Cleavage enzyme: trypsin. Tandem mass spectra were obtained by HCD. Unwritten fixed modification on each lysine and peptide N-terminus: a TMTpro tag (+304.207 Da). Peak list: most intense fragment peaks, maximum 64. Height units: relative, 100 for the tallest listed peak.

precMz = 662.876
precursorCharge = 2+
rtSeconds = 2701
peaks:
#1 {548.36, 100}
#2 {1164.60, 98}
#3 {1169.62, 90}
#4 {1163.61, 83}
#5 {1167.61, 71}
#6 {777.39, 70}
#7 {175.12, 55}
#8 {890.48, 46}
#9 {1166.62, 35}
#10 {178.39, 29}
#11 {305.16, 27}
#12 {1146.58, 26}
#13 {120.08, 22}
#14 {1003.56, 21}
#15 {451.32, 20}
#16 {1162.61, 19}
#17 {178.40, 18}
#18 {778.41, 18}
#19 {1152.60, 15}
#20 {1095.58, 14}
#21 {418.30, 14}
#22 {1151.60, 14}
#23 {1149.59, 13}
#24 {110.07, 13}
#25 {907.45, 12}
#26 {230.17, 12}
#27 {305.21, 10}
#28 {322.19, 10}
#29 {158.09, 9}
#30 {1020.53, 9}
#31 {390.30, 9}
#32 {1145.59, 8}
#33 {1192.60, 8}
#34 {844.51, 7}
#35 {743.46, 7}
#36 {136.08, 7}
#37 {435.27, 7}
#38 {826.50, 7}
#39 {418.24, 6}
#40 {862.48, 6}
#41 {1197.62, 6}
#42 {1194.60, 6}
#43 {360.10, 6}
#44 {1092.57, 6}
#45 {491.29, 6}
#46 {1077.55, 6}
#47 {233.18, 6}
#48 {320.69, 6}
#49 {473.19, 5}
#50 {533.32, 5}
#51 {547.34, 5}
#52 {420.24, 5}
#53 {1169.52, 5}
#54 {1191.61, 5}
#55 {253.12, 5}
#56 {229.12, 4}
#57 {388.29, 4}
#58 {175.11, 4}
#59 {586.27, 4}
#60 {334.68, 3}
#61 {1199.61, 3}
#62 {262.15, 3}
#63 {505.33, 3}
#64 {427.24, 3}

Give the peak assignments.
* 120.08 = immonium F
* 158.09 = y1-NH3
* 175.12 = y1
* 305.16 = y2-NH3
* 305.21 = whole tag
* 322.19 = y2
* 360.10 = EDD internal
* 390.30 = a1
* 418.24 = y3-NH3
* 418.30 = b1
* 435.27 = y3
* 473.19 = EDDL internal
* 547.34 = b2
* 548.36 = y4
* 777.39 = b4
* 778.41 = y6
* 862.48 = a5
* 890.48 = b5
* 907.45 = y7
* 1003.56 = b6

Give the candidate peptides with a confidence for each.
IEDDLLFR
Estimated confidence: 99%
Close rivals: nothing close

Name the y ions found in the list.
y1, y2, y3, y4, y6 and y7.